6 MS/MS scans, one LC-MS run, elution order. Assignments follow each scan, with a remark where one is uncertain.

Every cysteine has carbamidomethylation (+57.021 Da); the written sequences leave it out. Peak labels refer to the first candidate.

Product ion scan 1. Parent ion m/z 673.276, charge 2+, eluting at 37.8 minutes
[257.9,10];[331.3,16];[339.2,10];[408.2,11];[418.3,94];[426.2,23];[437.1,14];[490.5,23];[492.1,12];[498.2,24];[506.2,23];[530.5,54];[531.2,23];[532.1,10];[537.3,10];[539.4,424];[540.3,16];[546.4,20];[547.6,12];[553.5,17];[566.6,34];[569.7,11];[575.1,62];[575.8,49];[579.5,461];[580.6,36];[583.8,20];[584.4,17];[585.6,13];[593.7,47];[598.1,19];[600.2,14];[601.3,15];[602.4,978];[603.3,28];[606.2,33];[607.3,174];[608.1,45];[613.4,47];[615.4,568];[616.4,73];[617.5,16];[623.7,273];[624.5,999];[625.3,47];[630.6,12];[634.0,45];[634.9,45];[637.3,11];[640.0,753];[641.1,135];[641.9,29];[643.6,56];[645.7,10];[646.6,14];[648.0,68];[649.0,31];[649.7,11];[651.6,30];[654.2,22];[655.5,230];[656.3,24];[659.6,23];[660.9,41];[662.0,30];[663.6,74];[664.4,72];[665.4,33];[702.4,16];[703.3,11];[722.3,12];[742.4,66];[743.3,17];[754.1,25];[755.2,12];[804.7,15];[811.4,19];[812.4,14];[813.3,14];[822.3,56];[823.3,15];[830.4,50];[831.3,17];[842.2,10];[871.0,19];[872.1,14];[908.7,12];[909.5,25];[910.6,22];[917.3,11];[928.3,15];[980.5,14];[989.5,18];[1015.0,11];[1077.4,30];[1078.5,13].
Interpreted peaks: 418.3 [y4] | 546.4 [y5 +Q] | 742.4 [y7 +PV] | 909.5 [y8 +S[+79.9663]] | 1077.4 [y10 +PA] | 539.4 [y10^2] | 339.2 [b4-98] | 506.2 [b5-98] | 830.4 [b8-98] | 624.5 [precursor-98^2] | 743.3 [y7 iso1] | 831.3 [b8-98 iso1] | 1078.5 [y10 iso1]
What it could be:
1. S[+79.9663]TPAS[+79.9663]PVQSPSK 35%
2. ST[+79.9663]PAS[+79.9663]PVQSPSK 30%
3. S[+79.9663]TPASPVQS[+79.9663]PSK 20%
4. ST[+79.9663]PASPVQS[+79.9663]PSK 15%
Localization is not certain.
Protein match: Beta-adducin (Add2, Q9QYB8)

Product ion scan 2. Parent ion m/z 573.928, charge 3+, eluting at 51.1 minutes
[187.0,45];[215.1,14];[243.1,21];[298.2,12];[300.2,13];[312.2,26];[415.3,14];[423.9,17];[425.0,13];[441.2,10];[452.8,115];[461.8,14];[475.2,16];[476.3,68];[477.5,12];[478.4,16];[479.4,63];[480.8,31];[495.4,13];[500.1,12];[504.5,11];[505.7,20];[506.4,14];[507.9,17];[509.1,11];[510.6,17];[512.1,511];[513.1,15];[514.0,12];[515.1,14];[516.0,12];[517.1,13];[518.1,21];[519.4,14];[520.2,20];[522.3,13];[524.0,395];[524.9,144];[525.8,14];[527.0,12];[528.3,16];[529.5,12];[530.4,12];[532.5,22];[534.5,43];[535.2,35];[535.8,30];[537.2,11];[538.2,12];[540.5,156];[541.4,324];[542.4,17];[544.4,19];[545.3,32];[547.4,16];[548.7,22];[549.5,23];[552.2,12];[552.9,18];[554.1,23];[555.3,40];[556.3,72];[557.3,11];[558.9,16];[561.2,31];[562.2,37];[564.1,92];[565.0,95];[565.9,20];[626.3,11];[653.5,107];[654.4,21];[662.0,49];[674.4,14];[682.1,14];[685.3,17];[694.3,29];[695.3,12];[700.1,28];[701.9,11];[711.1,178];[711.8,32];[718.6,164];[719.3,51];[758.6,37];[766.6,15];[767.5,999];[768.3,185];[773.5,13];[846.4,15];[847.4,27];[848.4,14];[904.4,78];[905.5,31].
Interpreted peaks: 312.2 [y2 +HR] | 653.5 [y10^2] | 711.1 [y11^2 +D] | 767.5 [y12^2 +L] | 512.1 [y12^3] | 662.0 [y11-98^2] | 718.6 [y12-98^2] | 564.1 [b5-18] | 904.4 [b8-18] | 452.8 [b8-18^2] | 541.4 [precursor-98^3] | 905.5 [b8-18 iso1]
What it could be:
1. SVLDS[+79.9663]PSRLDEEHR 80%
2. SVLDSPS[+79.9663]RLDEEHR 15%
Localization is not certain.
Protein match: Dystrobrevin (Dtnb, G3UXK0)

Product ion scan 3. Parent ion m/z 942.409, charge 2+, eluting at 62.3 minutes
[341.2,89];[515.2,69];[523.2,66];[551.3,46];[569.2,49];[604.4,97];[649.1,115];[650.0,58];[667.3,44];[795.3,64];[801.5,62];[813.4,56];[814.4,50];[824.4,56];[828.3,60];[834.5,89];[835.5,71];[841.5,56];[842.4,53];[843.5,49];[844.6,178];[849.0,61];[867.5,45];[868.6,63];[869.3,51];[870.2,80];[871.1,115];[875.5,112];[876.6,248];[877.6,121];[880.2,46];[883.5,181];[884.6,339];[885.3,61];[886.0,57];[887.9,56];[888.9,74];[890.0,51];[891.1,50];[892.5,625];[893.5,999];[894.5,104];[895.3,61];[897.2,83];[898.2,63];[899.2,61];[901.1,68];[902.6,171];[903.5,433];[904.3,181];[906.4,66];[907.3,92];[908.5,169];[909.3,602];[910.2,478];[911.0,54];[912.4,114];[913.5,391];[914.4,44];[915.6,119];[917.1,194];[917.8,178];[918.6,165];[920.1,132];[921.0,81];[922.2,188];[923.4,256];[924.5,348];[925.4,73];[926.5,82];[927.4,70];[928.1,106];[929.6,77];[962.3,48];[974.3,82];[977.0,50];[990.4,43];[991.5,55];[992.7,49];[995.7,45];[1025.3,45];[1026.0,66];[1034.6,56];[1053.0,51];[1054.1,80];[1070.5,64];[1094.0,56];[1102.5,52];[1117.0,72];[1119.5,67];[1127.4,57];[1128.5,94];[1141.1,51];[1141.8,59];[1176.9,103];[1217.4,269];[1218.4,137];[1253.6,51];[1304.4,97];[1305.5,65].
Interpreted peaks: 341.2 [y3 +PPK] | 904.3 [y8] | 1217.4 [y11 +PES] | 1304.4 [y12 +S] | 667.3 [b6] | 974.3 [y9-17] | 1102.5 [y10-18] | 1119.5 [y11-98] | 569.2 [b6-98] | 649.1 [b6-18] | 795.3 [b8-98] | 962.3 [b9-18] | 893.5 [precursor-98^2] | 650.0 [b6-18 iso1] | 1218.4 [y11 iso1] | 1305.5 [y12 iso1]
What it could be:
1. S[+79.9663]PSDLSPESPVLSS[+79.9663]PPK 35%
2. S[+79.9663]PSDLSPES[+79.9663]PVLSSPPK 10%
3. S[+79.9663]PSDLSPESPVLS[+79.9663]SPPK 10%
4. SPSDLS[+79.9663]PESPVLSS[+79.9663]PPK 10%
Localization is not certain.

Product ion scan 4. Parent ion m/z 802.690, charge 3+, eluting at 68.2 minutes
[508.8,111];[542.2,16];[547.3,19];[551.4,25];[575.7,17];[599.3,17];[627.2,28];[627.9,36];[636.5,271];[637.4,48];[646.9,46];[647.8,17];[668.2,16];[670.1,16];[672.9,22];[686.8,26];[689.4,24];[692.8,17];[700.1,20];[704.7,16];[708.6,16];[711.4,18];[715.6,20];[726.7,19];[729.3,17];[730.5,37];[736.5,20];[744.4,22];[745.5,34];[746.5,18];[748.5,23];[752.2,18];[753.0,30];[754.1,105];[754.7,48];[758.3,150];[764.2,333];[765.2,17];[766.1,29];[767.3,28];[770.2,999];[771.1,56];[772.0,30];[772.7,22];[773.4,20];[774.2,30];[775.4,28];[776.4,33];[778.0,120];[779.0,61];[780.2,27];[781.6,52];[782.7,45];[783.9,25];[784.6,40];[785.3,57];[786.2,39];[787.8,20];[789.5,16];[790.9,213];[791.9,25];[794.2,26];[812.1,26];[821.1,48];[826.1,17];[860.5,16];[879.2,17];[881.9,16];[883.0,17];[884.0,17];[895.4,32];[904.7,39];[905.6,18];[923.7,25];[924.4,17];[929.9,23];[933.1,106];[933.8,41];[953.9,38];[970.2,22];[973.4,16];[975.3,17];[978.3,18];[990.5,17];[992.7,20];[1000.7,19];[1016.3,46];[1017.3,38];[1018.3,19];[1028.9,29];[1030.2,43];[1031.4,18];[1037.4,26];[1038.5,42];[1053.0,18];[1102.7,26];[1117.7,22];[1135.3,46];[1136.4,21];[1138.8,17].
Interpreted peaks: 508.8 [y9^2] | 933.1 [y18^2] | 1037.4 [b11-98] | 636.5 [y12^2 or b13-18^2] | 770.2 [precursor-98^3]
What it could be:
1. EDSPLGS[+79.9663]PGSQPGTPDEQPVFGK 85%
Elemental formula: C100H153N26O41P; Protein match: Ermin (Ermn, Q5EBJ4); Order not shown by the fragments: E1-L5, G6-T14, P15-K23

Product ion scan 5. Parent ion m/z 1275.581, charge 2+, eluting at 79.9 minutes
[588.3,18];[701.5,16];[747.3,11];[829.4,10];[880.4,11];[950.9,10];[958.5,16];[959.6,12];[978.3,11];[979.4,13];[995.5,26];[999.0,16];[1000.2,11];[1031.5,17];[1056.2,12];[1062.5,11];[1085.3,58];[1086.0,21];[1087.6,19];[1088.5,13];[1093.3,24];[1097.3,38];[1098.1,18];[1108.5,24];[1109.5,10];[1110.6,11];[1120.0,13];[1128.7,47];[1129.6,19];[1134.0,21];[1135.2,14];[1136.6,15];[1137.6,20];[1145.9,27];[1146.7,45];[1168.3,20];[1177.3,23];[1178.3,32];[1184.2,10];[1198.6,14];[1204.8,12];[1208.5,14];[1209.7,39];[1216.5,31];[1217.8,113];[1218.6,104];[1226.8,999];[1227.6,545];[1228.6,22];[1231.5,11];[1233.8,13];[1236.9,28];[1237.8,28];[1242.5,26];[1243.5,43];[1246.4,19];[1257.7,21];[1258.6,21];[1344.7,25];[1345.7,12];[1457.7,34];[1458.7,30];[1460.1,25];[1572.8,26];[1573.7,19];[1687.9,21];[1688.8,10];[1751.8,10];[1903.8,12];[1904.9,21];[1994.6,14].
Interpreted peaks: 588.3 [y5] | 829.4 [y7 +QL] | 958.5 [y8 +E] | 1216.5 [y10 +EE] | 1344.7 [y11 +Q] | 1457.7 [y12 +L] | 1572.8 [y13 +D] | 1687.9 [y14 +D] | 1134.0 [y19^2] | 1093.3 [b10] | 1128.7 [y20-98^2] | 1217.8 [y21-17^2] | 880.4 [b9-98] | 995.5 [b10-98] | 1108.5 [b11-98] | 1751.8 [b16-98] | 1226.8 [precursor-98^2] | 1109.5 [b11-98 iso1] | 1345.7 [y11 iso1] | 1458.7 [y12 iso1] | 1573.7 [y13 iso1] | 1688.8 [y14 iso1]
What it could be:
1. VPSPVS[+79.9663]SEDDLQEEEQLEQAIK 70%
2. VPSPVSS[+79.9663]EDDLQEEEQLEQAIK 15%
3. VPS[+79.9663]PVSSEDDLQEEEQLEQAIK 10%
Localization is not certain.
Protein match: Secretogranin-2 (Scg2, Q03517)

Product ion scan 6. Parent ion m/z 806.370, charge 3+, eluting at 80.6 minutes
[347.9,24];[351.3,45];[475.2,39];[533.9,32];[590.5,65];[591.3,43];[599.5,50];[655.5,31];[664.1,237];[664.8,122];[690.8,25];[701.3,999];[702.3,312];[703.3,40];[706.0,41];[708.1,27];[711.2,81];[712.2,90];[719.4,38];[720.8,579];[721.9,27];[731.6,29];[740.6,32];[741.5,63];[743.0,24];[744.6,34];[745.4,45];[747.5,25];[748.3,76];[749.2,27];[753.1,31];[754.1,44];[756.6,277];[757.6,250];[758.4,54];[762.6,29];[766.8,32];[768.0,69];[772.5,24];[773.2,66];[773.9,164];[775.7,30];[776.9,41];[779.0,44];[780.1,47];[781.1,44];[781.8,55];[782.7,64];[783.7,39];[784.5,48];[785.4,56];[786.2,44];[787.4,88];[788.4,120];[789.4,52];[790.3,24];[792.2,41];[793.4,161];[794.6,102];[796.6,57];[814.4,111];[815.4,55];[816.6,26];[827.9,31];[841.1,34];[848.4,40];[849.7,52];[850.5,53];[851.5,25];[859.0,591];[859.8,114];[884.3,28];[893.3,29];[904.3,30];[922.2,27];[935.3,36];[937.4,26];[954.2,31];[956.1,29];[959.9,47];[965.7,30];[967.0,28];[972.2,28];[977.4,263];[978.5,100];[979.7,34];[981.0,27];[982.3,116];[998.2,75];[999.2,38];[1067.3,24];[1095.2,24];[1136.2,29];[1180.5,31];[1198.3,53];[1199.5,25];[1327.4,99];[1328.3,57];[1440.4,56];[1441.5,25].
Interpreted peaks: 475.2 [y4] | 701.3 [y6 +PE] | 814.4 [y7 +I] | 977.4 [y8 +Y] | 711.2 [b6] | 998.2 [b9 +SAE] | 1198.3 [b11 +SI] | 1327.4 [b12 +E] | 664.1 [b12^2] | 1440.4 [b13 +I] | 720.8 [b13^2] | 859.0 [b15^2 +YI] | 780.1 [b7-18] | 1067.3 [b10-18] | 793.4 [b14-18^2] | 712.2 [b13-18^2 or b13-17^2] | 773.9 [precursor-98^3] | 702.3 [y6 iso1] | 815.4 [y7 iso1] | 978.5 [y8 iso1] | 999.2 [b9 iso1] | 1199.5 [b11 iso1] | 1328.3 [b12 iso1] | 1441.5 [b13 iso1]
What it could be:
1. QNS[+79.9663]ATESAESIEIYIPEAQTR 45%
2. QNSAT[+79.9663]ESAESIEIYIPEAQTR 40%
3. QNSATES[+79.9663]AESIEIYIPEAQTR 5%
Localization is not certain.
Protein match: Disks large-associated protein 1 (Dlgap1, Q9D415)

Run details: The sample was taken from Mus musculus. Global hippocampal phosphoproteome profiling of the 5XFAD familial Alzheimer's disease mouse model versus wild-type mice across three ages (three, six and nine months) with equal numbers of males and females. These runs belong to the nine-month time point. Sample details: material: hippocampus; time: 9 months of age; extract: TiO2-enriched phosphopeptides. The peptides result from digestion with trypsin. For these measurements the instrument was LTQ Orbitrap Elite and fragmentation was done by CID. The fragment scans are low resolution (about ±0.5 m/z).